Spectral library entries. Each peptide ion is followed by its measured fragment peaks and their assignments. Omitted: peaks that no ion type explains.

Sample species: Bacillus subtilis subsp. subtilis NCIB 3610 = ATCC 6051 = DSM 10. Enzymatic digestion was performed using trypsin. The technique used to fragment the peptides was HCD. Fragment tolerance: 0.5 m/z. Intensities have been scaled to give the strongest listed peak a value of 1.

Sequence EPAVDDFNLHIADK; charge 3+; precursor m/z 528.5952
209.1 <0.38>[b2-18] 262.1 <0.22>[y2] 333.2 <0.34>[y3] 446.2 <0.25>[y4] 479.4 <0.42>[y8(2+)] 492.2 <0.17>[b9-18(2+)] 536.9 <0.29>[y9(2+)] 583.3 <0.38>[y5]
584.3 <0.09>[y5 M+1] 594.5 <1.00>[y10(2+)] 643.9 <0.26>[y11(2+)] 679.4 <0.14>[y12(2+)] 696.3 <0.20>[y6] 697.3 <0.08>[y6 M+1] 810.3 <0.29>[y7] 811.3 <0.15>[y7 M+1]
957.4 <0.09>[y8] 1187.6 <0.13>[y10] 1188.6 <0.12>[y10 M+1]
Match confidence: 0.99

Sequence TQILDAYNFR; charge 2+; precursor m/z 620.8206
202.2 <0.04>[a2] 212.2 <0.05>[b2-18] 230.3 <1.00>[b2] 305.2 <0.03>[y2-17] 322.3 <0.04>[y2] 325.3 <0.03>[b3-18] 326.2 <0.03>[b3-17] 343.4 <0.24>[b3]
419.2 <0.04>[y3-17] 436.3 <0.06>[y3] 561.4 <0.05>[y9-18(2+)] 599.2 <0.11>[y4] 600.3 <0.02>[y4 M+1] 612.0 <0.03>[prec-18(2+)] 670.3 <0.44>[y5] 671.3 <0.10>[y5 M+1]
768.2 <0.02>[y6-17] 769.4 <0.01>[y6-17 M+1] 785.3 <0.50>[y6] 786.4 <0.11>[y6 M+1] 898.4 <0.64>[y7] 899.5 <0.20>[y7 M+1] 1011.5 <0.65>[y8] 1012.5 <0.30>[y8 M+1]
1122.5 <0.04>[y9-17] 1123.6 <0.02>[y9-17 M+1]
Match confidence: 0.99